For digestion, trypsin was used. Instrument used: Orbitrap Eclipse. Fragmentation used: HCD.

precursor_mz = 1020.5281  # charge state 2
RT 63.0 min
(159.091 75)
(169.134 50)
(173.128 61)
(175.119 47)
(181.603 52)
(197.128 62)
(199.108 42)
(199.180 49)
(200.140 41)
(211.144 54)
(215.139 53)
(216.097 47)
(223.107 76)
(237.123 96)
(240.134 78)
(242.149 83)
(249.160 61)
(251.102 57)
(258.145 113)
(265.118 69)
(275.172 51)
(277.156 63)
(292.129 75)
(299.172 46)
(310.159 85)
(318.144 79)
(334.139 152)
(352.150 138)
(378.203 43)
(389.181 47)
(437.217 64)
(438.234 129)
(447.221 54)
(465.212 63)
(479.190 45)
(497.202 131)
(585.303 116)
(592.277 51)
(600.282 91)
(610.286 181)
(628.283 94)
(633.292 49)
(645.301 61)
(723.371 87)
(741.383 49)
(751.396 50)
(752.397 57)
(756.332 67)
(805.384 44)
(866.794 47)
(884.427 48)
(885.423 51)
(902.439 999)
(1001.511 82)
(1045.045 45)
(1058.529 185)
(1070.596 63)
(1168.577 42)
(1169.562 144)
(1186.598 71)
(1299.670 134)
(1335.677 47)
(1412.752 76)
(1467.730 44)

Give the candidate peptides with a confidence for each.
1) SYTYLLLQGVPGYFYQK | near certain

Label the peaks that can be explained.
169.134: int. VP-CO, 197.128: int. VP, 223.107: a2, 237.123: int. YT-CO, 242.149: int. LQ, 249.160: int. YL-CO, 251.102: b2, 258.145: y2-NH3, 265.118: int. YT, 275.172: y2, 277.156: int. YL, 292.129: int. YQ, 299.172: int. LQG, 318.144: int. PGY, 334.139: b3-H2O, 352.150: b3, 378.203: int. TYL, 438.234: y3, 465.212: int. PGYF, 497.202: b4-H2O, 585.303: y4, 610.286: b5-H2O, 723.371: b6-H2O, 741.383: b6, 756.332: int. PGYFYQ, 805.384: y6, 885.423: y7-NH3, 902.439: y7, 1001.511: y8, 1058.529: y9, 1169.562: y10-NH3, 1186.598: y10, 1299.670: y11, 1412.752: y12

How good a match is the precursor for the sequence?
theoretical_mz=1020.5275; error=+0.6 ppm.

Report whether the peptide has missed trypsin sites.
None present.

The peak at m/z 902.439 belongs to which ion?
The ion y7 accounts for m/z 902.439: the last 7 residues (PGYFYQK), charge 1+.

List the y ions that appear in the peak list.
y2, y3, y4, y6, y7, y8, y9, y10, y11 and y12.